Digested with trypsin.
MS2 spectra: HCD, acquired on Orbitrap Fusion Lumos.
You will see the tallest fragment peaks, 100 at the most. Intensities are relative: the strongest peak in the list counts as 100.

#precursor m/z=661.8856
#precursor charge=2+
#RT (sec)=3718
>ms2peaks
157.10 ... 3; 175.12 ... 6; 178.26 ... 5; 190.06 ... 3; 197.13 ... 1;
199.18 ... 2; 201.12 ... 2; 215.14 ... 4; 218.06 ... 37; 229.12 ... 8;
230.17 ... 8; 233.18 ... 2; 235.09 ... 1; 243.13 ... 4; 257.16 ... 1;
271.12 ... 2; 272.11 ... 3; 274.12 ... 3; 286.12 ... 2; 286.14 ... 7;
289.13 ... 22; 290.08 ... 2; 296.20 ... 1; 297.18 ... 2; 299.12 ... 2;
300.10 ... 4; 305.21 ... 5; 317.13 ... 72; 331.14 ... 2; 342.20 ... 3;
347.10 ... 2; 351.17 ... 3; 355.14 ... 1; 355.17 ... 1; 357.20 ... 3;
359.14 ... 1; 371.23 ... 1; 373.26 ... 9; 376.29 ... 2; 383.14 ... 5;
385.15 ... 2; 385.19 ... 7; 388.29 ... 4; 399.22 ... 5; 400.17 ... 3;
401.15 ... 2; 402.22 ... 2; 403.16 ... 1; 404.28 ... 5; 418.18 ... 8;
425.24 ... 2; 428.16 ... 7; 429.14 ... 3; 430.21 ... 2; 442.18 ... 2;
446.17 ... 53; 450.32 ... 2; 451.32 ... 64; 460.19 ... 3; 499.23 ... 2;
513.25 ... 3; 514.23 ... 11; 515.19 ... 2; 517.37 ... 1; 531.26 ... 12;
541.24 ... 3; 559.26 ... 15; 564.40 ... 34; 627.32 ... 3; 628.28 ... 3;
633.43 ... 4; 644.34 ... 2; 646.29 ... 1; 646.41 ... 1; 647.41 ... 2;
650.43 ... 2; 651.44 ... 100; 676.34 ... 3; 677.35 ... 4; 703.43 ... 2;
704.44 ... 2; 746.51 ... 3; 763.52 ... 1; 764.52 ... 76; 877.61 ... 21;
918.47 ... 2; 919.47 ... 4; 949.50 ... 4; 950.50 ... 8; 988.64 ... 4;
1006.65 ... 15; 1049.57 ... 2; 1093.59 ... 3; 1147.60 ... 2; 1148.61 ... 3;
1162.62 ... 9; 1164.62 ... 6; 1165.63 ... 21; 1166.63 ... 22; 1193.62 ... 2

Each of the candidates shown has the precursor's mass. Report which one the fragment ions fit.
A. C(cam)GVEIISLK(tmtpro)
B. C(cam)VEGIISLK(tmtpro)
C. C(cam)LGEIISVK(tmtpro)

Option A, C(cam)GVEIISLK(tmtpro). Matched b and y ions by option: 10 for A, 7 for B and 4 for C.

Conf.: 99%
Assignments:
y1 451.32
y2 564.40
y3 651.44
y4 764.52
y5 877.61
y6 1006.65
b2 218.06
b3 317.13
b4 446.17
b5 559.26
y3-H2O 633.43
y4-H2O 746.51
y6-H2O 988.64
b3-H2O 299.12
b4-H2O 428.16
b5-H2O 541.24
a2 190.06
a3 289.13
a4 418.18
a5 531.26
GV internal 157.10
IS internal 201.12
EI-CO internal 215.14
VE internal 229.12
EI internal 243.13
GVE internal 286.14
VEI internal 342.20
GVEI internal 399.22
cleaved tag 305.21